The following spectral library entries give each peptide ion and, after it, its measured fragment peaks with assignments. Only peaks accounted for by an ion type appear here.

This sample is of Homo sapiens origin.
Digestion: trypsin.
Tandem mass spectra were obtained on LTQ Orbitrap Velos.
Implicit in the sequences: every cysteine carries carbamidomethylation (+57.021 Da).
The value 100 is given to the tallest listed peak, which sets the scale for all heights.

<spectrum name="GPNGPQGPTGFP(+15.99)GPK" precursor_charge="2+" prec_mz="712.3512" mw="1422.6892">
<mz>127.087 155.082 171.076 212.102 226.118 244.165 251.113 269.123 301.185 406.171 414.234 561.297 618.322 816.418 873.446</mz>
<i>34.7 19.3 7.0 6.5 6.6 19.0 10.6 9.0 8.3 6.3 100.0 6.9 7.4 22.0 33.3</i>
<ion>"a2+" "b2+" "P(+15.99)G internal" "PN internal" "PQ internal" "y2+" "b3-H2O+" "b3+" "y3+" "b5-NH3+" "y4+" "y5+" "y6+" "y8+" "y9+"</ion>
</spectrum>
Confidence: very likely